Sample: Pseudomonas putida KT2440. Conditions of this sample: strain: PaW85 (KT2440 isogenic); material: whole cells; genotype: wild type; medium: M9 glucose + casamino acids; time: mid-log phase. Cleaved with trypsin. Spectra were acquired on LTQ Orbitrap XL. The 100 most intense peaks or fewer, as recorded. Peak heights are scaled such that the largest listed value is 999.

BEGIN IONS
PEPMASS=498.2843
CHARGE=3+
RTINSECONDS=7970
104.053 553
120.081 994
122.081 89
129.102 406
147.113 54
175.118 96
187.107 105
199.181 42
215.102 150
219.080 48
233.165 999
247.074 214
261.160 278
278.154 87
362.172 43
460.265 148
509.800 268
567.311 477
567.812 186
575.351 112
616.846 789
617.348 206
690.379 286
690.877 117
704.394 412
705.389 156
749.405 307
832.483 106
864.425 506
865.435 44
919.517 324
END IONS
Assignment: LFVDVSKETVTVR - 0.99
PTMs: none
Calculated mass: 1491.8297 Da
Matched intensity: 71%
Backbone bonds with an ion: 9 of 12
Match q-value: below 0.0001
Protein's organism: Pseudomonas putida
Neutral mass: 1491.831 Da
Fragment annotation:
immonium F: 120.08
y1: 175.12
int. VS: 187.11
int. VD: 215.10
a2: 233.17
b2: 261.16
int. FVD: 362.17
y8++: 460.27
y9++: 509.80
y10++: 567.31
y10++ 13C: 567.81
y5: 575.35
y11++: 616.85
y11++ 13C: 617.35
y12++: 690.38
y12++ 13C: 690.88
y6: 704.39
y7: 832.48
y8: 919.52